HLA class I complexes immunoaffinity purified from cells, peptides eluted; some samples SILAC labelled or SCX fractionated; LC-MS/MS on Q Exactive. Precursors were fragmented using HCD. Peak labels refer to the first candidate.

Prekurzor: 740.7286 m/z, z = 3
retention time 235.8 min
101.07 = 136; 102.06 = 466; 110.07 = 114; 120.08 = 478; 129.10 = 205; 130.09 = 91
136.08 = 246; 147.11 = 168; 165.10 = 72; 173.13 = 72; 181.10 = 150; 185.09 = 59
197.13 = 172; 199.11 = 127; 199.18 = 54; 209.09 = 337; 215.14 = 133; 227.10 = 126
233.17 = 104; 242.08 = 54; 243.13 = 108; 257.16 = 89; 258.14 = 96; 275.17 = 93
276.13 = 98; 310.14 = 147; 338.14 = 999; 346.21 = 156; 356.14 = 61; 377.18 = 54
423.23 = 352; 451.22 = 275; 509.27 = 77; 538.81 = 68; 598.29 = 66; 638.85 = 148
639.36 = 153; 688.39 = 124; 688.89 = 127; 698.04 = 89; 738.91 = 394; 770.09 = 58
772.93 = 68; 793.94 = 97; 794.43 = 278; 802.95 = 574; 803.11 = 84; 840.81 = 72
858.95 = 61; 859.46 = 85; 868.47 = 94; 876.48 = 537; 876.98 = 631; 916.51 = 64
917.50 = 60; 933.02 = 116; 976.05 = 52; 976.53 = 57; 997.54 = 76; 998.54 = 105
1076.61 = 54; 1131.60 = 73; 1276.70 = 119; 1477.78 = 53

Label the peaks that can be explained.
{"immonium Q": 101.07, "a1": 102.06, "immonium F": 120.08, "y1-18": 129.10, "y1-17": 130.09, "immonium Y": 136.08, "y1": 147.11, "a2": 199.11, "b2-18": 209.09, "internal EL-28": 215.14, "b2": 227.10, "internal EL": 243.13, "y2-18": 257.16, "y2-17": 258.14, "y2": 275.17, "internal FQ": 276.13, "b3-18": 338.14, "y3": 346.21, "b3": 356.14, "internal FQT": 377.18, "b4-18": 451.22, "y4": 509.27, "y9^2": 538.81, "b5-18": 598.29, "y11^2": 638.85, "y11^2 isotope": 639.36, "y12^2": 688.39, "y12^2 isotope": 688.89, "y13^2": 738.91, "y14-18^2": 793.94, "y14-17^2": 794.43, "y14^2": 802.95, "y15^2": 876.48, "y15^2 isotope": 876.98, "y16^2": 933.02, "y17^2": 997.54, "y9": 1076.61, "y11": 1276.70}

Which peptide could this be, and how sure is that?
EPELFQTVAEGLRQLYAQK
Match probability: 0.99

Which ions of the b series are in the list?
b2 and b3.

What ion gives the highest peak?
Assignment for m/z 338.14: b3-18, i.e. the first 3 residues (EPE), charge 1+ after loss of water.

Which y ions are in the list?
y1, y2, y3, y4, y9, y11, y12, y13, y14, y15, y16 and y17.